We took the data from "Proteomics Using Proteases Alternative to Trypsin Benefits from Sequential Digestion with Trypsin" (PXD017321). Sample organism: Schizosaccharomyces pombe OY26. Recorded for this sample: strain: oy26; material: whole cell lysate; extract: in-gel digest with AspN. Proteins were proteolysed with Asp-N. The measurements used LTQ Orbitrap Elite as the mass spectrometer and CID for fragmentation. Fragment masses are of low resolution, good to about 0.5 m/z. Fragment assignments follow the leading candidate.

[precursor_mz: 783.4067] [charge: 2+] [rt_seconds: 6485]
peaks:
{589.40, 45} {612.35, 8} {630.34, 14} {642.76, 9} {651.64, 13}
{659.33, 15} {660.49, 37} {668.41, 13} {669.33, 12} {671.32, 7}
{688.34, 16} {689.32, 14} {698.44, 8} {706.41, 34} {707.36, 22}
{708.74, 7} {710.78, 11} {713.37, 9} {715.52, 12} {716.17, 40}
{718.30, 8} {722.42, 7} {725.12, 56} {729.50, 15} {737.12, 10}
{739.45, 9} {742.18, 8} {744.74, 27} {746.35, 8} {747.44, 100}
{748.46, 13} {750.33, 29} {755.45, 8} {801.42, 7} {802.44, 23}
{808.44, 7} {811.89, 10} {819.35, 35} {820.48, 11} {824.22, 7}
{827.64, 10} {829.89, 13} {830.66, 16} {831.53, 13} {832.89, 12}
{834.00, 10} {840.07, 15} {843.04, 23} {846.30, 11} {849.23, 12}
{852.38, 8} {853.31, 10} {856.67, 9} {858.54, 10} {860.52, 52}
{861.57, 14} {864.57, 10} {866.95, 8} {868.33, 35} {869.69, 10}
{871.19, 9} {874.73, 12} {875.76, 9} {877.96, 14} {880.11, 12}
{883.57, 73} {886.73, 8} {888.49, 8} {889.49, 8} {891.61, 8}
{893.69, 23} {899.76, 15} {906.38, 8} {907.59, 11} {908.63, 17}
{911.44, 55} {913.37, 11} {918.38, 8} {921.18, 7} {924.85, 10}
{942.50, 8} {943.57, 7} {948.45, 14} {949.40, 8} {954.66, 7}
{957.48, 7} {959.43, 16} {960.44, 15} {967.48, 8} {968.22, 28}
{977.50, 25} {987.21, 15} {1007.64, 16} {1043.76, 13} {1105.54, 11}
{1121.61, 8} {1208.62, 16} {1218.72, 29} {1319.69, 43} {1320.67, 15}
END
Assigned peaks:
589.40	y5
660.49	y6 +A
747.44	y7 +S
860.52	y8 +I
1007.64	y9 +F
1121.61	y10 +N
1208.62	y11 +S
706.41	b6
819.35	b7 +I
906.38	b8 +S
977.50	b9 +A
1105.54	b10 +K
1218.72	b11 +L
1319.69	b12 +T
725.12	b13 2+ +E
688.34	b6-H2O
801.42	b7-H2O
959.43	b9-H2O
748.46	y7 iso1
820.48	b7 iso1
861.57	y8 iso1
Putative peptide: DIESNFISAKLTEV - 99%
PTMs: none
Calculated monoisotopic mass: 1564.7985 Da
Mass error: +0.3 ppm
Explained intensity: 35%
Bonds covered: 11 of 13
Taxon: Schizosaccharomyces pombe
Measured neutral mass: 1564.799 Da
Residues the ladder does not order: D1-E3